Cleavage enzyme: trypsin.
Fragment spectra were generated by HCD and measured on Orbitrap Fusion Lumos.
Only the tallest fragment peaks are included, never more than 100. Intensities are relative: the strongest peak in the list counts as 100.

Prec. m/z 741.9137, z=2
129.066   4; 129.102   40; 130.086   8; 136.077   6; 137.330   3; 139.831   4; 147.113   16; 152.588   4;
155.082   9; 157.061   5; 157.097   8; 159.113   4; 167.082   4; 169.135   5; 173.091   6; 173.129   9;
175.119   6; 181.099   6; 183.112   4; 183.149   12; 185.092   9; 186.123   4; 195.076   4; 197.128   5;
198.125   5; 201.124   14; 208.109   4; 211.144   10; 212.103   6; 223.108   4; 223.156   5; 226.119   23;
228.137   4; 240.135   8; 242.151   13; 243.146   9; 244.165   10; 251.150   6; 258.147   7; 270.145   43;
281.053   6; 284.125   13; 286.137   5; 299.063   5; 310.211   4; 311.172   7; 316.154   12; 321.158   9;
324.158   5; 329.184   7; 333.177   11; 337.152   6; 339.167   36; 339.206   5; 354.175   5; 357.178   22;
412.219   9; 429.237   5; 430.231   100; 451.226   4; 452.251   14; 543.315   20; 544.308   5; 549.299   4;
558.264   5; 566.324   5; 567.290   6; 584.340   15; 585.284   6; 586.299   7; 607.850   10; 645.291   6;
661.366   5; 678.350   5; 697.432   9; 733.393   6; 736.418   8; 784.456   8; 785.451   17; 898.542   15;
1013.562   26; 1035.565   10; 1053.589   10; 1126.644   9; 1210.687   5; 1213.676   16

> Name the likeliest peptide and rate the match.
[Formyl]-QLSLDINKLPGEK
Confidence: strong, 90%

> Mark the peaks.
ion	m/z
y4	430.231
b2	270.145
y1-H2O	129.102
b3-H2O	339.167
y9	1013.562
b3	357.178
y5	543.315
y7	785.451
y1	147.113
y11	1213.676
y8	898.542
LS internal	201.124
b4-H2O	452.251
a2	242.151
PGE internal	284.125
LP-CO internal	183.149
y3-NH3	316.154
y3	333.177
b9	1053.589
LP internal	211.144
PG internal	155.082
LS-CO internal	173.129
y10	1126.644
NK internal	243.146
y4-H2O	412.219
y1-NH3	130.086
y2-H2O	258.147
a3	329.184
p-NH3++	733.393
b5	585.284
LSLD internal	429.237
b1	157.061
a1	129.066
LS-H2O internal	183.112